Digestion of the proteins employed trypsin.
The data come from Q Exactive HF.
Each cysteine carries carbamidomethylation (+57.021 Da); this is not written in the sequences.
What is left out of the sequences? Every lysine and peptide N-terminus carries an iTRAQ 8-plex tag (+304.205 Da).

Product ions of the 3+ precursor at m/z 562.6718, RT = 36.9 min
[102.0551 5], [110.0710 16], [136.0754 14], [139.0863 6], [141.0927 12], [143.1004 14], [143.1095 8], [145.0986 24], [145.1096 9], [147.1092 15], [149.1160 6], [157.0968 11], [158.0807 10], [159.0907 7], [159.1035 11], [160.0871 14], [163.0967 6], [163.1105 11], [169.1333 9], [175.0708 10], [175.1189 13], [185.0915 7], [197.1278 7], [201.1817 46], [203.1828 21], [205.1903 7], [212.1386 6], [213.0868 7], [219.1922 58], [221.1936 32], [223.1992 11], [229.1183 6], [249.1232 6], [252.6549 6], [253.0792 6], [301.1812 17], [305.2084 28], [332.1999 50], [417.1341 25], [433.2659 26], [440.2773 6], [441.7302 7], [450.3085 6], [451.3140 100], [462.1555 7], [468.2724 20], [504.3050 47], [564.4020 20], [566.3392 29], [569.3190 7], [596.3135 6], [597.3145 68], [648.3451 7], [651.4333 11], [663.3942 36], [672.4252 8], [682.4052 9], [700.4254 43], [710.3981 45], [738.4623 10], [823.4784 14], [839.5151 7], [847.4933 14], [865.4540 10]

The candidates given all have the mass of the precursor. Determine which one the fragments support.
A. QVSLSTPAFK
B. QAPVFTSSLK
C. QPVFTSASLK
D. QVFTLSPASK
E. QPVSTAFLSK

Choice B, QAPVFTSSLK.

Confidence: 0.99
Assigned peaks: 305.2084 intact tag, 433.2659 b1, 451.3140 y1, 504.3050 b2, 564.4020 y2, 651.4333 y3, 682.4052 b4-H2O, 700.4254 b4, 738.4623 y4, 839.5151 y5, 847.4933 b5